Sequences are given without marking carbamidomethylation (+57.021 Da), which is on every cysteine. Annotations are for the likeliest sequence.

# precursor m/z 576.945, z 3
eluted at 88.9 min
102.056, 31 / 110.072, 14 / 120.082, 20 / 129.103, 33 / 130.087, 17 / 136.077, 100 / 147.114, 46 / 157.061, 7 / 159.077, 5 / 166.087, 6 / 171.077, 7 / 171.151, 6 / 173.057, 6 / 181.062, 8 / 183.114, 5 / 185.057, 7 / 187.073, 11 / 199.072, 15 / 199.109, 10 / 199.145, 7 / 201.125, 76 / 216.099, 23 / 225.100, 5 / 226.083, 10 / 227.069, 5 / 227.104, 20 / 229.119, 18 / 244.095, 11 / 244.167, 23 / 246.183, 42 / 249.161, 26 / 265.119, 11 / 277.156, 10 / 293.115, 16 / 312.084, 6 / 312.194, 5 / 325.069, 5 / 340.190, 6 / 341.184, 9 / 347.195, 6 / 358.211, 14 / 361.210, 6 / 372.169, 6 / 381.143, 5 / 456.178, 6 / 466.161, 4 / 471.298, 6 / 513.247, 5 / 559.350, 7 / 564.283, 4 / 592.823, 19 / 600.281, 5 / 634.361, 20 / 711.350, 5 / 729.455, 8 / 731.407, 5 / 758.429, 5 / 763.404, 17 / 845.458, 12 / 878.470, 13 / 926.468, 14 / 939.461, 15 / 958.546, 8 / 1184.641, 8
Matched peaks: y1 at 147.114, y2 at 246.183, y3 at 361.210, y6 at 758.429, y7 at 845.458, y8 at 958.546, y10 at 1184.641, y10++ at 592.823, b2 at 244.095, y1-H2O at 129.103, y1-NH3 at 130.087, b2-H2O at 226.083, b2-NH3 at 227.069, a2 at 216.099, int. PEI at 340.190, int. SHF at 372.169, int. HFID at 513.247, int. PEISH at 564.283, int. PEISHF at 711.350, E immonium at 102.056, H immonium at 110.072, F immonium at 120.082
Matches:
1. NEDGEPEISHFIDVK - 99%
Mods: none; Elemental formula: C75H113N19O28; Monoisotopic mass: 1727.8002 Da; Explained intensity: 37%; Backbone bonds with an ion: 8 of 14; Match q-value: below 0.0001; Source protein: Tfs1p (TFS1, Q5A1M1); Location: 165-179; Species: Candida albicans; Neutral mass: 1727.813 Da; Order not fixed by the main ion series: N1-E2, D3-E5, P6-E7, H10-I12
Apparently also in the isolation window: DLYEYINPK (2+, m/z 577.79): b2 at 229.119, y2 at 244.167, y3 at 358.211, y4 at 471.298, y5 at 634.361, y6 at 763.404, y7 at 926.468

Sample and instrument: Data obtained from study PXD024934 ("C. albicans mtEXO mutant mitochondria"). Organism(s): Candida albicans. Experimental condition: material: isolated mitochondria; extract: FASP trypsin digest. The proteins had been digested by trypsin. MS instrument: LTQ Orbitrap Elite | fragmentation: HCD.